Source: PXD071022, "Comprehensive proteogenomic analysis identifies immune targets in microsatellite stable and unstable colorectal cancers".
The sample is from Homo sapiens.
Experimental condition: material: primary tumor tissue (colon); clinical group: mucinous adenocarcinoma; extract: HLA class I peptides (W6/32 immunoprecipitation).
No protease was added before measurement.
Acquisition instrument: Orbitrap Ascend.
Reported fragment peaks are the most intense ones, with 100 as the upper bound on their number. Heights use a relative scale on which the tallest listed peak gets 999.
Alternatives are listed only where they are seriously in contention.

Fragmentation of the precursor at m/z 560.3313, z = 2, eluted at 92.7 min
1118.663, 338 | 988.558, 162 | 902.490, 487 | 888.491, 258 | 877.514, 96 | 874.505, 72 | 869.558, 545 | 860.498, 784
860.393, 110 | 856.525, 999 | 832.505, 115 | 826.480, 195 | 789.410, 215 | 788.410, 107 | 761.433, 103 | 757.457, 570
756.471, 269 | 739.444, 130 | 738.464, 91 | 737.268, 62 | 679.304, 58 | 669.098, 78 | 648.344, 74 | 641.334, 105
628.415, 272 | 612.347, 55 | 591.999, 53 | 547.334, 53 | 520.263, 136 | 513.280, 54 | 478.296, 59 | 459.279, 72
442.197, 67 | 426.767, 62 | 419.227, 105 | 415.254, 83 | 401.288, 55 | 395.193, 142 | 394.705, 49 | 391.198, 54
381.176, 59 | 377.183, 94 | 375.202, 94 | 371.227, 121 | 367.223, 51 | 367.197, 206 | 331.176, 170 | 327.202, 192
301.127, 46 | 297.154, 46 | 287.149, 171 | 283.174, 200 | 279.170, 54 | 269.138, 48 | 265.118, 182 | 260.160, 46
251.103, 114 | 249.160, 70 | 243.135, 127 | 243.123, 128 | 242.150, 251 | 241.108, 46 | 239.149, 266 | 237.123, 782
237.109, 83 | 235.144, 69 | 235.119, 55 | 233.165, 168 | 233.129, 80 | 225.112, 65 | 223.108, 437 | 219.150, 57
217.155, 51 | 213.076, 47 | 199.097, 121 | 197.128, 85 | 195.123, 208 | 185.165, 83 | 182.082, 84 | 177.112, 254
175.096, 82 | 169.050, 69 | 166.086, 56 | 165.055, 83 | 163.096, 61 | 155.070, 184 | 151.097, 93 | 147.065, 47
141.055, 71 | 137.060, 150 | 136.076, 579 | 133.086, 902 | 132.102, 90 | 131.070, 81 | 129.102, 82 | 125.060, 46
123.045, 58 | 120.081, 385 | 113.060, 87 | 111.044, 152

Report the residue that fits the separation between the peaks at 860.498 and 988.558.
Here the gap is 128.060, a match for glutamine (Q) with its residue mass of 128.059.

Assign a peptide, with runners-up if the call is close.
- SYIQRLVQI | confident

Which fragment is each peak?
132.10 y1
260.16 y2
628.42 y5
756.47 y6
869.56 y7
251.10 b2
648.34 b5
761.43 b6
860.50 b7
988.56 b8
242.15 y2-H2O
243.14 y2-NH3
739.44 y6-NH3
426.77 y7-NH3 2+
223.11 a2
832.51 a7
136.08 imm Y

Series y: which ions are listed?
y1, y2, y5, y6 and y7.

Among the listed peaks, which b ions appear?
b2, b5, b6, b7 and b8.

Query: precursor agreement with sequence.
The error is +2.9 ppm, given a calculated m/z of 560.3297.